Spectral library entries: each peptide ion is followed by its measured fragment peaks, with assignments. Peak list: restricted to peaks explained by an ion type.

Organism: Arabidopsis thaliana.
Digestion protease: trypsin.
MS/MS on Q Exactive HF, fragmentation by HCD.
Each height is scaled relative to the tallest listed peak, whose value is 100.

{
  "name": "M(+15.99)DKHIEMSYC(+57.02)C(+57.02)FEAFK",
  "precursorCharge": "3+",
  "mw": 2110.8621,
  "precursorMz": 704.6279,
  "masses": [110.072, 120.081, 129.103, 130.086, 133.043, 136.076, 147.112, 294.180, 365.216, 385.679, 494.259, 494.711, 801.363, 961.393, 1124.449, 1211.484],
  "heights": [73, 100, 41, 24, 25, 53, 41, 20, 29, 41, 18, 18, 47, 70, 28, 32],
  "ann": ["imm H", "imm F", "y1-H2O", "y1-NH3", "imm C(cam)", "imm Y", "y1", "y2", "y3", "b6 2+", "y4", "b8 2+", "y6", "y7", "y8", "y9"]
}
Estimated probability: 85%
Runners-up: MDKHIEM(+15.99)SYC(+57.02)C(+57.02)FEAFK, 15%

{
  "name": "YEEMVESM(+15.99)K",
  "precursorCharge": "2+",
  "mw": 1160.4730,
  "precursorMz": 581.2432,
  "masses": [102.056, 129.103, 136.076, 189.087, 217.082, 265.118, 293.113, 381.180, 422.154, 510.224, 545.294, 609.294, 676.334, 740.333, 805.379, 869.373, 998.419],
  "heights": [9, 8, 100, 18, 23, 87, 61, 19, 15, 23, 9, 14, 9, 18, 31, 30, 10],
  "ann": ["imm E", "y1-H2O", "imm Y", "int ES-CO", "int ES", "a2", "b2", "y3", "b3", "y4", "y5-CH4SO", "y5", "y6-CH4SO", "y6", "y7-CH4SO", "y7", "y8"]
}
Estimated probability: 99%

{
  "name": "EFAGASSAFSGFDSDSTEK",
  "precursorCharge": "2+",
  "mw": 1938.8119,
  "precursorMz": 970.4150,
  "masses": [120.081, 129.103, 147.113, 249.123, 259.109, 277.117, 330.145, 347.172, 348.154, 377.205, 387.165, 405.179, 448.219, 458.203, 464.237, 476.216, 545.237, 579.264, 632.265, 666.297, 721.314, 781.325, 985.407, 1072.447, 1219.509, 1290.564, 1377.580, 1464.605, 1592.659],
  "heights": [11, 26, 26, 62, 11, 56, 56, 9, 11, 22, 59, 10, 24, 36, 29, 10, 34, 11, 12, 34, 20, 24, 63, 100, 86, 39, 44, 56, 28],
  "ann": ["imm F", "y1-H2O", "y1", "a2", "b2-H2O", "b2", "b3-H2O", "int FAGA", "b3", "y3", "b4-H2O", "b4", "a5", "b5-H2O", "y4", "b5", "b6-H2O", "y5", "b7-H2O", "y6", "b8", "y7", "y9", "y10", "y11", "y12", "y13", "y14", "y16"]
}
Estimated probability: 99%

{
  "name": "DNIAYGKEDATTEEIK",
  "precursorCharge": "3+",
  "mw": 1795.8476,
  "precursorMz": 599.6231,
  "masses": [129.102, 130.087, 136.076, 147.112, 186.124, 202.082, 212.066, 213.050, 230.077, 260.197, 315.168, 326.132, 343.161, 397.171, 414.197, 518.281, 582.289, 610.804, 619.333, 692.337, 720.377, 727.854, 784.397, 791.413, 906.442, 1035.488, 1220.601],
  "heights": [35, 3, 15, 15, 15, 8, 12, 13, 100, 19, 10, 6, 19, 6, 7, 3, 6, 15, 11, 28, 13, 33, 10, 8, 14, 19, 5],
  "ann": ["y1-H2O", "y1-NH3", "imm Y", "y1", "int GK", "a2", "b2-H2O", "b2-NH3", "b2", "y2", "a3", "b3-NH3", "b3", "b4-NH3", "b4", "y4", "y10 2+", "y11 2+", "y5", "y12 2+", "y6", "y13 2+", "y14 2+", "y7", "y8", "y9", "y11"]
}
Estimated probability: 99%

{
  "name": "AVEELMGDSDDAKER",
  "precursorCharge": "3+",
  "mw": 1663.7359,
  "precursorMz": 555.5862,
  "masses": [102.055, 104.053, 143.118, 171.113, 175.119, 215.139, 231.098, 241.082, 243.134, 259.093, 300.154, 304.162, 354.167, 372.177, 410.691, 496.720, 503.295, 562.239, 618.320, 618.779, 820.376, 935.394, 992.430, 1123.474],
  "heights": [5, 5, 100, 40, 14, 6, 10, 11, 6, 32, 5, 5, 14, 15, 9, 28, 13, 24, 12, 10, 11, 5, 42, 18],
  "ann": ["imm E", "imm M", "a2", "b2", "y1", "int EL-CO", "int EE-CO", "int EE-H2O", "int EL", "int EE", "b3", "y2", "int EEL-H2O", "int EEL", "y7 2+", "y9 2+", "y4", "y10 2+", "y5", "y11 2+", "y7", "y8", "y9", "y10"]
}
Estimated probability: 99%